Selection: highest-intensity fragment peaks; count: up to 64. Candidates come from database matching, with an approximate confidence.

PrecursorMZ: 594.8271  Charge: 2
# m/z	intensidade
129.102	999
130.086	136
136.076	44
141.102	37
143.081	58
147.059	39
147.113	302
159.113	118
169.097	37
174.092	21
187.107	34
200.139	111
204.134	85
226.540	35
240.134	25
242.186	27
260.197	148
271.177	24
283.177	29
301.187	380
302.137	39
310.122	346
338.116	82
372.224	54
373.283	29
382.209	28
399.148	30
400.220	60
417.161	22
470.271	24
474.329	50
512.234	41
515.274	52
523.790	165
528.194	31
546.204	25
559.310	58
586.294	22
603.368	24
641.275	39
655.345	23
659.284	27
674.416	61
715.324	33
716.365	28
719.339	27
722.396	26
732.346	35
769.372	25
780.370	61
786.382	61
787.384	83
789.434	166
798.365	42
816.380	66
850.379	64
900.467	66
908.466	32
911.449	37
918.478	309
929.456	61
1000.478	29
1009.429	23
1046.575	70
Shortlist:
#1 AAKEDAETIIK (secure)
Modified residues: none
Monoisotopic mass: 1187.6398 Da
Error: -0.1 ppm
Bond coverage: 10 of 10
Residues the ladder does not order: none
What each peak is: 129.10 [y1-H2O] | 130.09 [y1-NH3] | 143.08 [b2] | 147.11 [y1] | 242.19 [y2-H2O] | 260.20 [y2] | 271.18 [b3] | 302.14 [int AET] | 372.22 [a4] | 373.28 [y3] | 382.21 [b4-H2O] | 400.22 [b4] | 417.16 [int DAET] | 474.33 [y4] | 515.27 [y9-NH3^2] | 523.79 [y9^2] | 559.31 [y10^2] | 603.37 [y5] | 674.42 [y6] | 715.32 [b7] | 789.43 [y7] | 798.37 [b8-H2O] | 816.38 [b8] | 900.47 [y8-H2O] | 911.45 [b9-H2O] | 918.48 [y8] | 929.46 [b9] | 1046.58 [y9]

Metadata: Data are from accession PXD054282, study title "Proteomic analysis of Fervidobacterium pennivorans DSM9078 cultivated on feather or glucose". Sample organism: Fervidobacterium pennivorans DSM 9078. Sample conditions: strain: DSM 9078; genome: CP003260. The proteins had been digested by trypsin. MS used: Orbitrap Exploris 480.